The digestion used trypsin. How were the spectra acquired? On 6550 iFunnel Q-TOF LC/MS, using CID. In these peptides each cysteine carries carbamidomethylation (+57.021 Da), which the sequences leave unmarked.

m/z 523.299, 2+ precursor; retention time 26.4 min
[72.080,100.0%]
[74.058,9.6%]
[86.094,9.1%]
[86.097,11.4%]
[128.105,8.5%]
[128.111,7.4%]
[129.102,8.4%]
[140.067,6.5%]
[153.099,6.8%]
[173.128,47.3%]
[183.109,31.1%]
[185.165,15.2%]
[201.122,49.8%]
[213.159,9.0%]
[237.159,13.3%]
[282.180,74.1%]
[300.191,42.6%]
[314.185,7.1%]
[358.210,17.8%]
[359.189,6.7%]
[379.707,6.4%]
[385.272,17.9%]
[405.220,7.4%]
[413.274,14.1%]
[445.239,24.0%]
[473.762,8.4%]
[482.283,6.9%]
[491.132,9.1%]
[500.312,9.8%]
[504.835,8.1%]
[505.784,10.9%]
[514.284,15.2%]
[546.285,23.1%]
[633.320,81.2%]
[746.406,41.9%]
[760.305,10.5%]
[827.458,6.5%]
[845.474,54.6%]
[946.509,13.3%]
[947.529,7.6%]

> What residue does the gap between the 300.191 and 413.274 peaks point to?
Difference 113.083, in line with leucine or isoleucine (L/I) (residue mass 113.084).

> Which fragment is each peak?
y3 +PNK 358.210 | y4 +S 445.239 | y5 +T 546.285 | y6 +S 633.320 | y7 +I 746.406 | y8 +V 845.474 | y9 +T 946.509 | y9²⁺ 473.762 | b2 +VT 201.122 | b3 +V 300.191 | b4 +I 413.274 | b5 +S 500.312 | y1-H2O 129.102 | y8-H2O 827.458 | b3-H2O 282.180 | a2 173.128 | precursor-H2O²⁺ 514.284 | internal VI-CO 185.165 | internal VI 213.159 | immonium V 72.080 | immonium L/I 86.097

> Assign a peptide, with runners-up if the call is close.
VTVISTSPNK, almost certain

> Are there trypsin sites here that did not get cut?
No, none.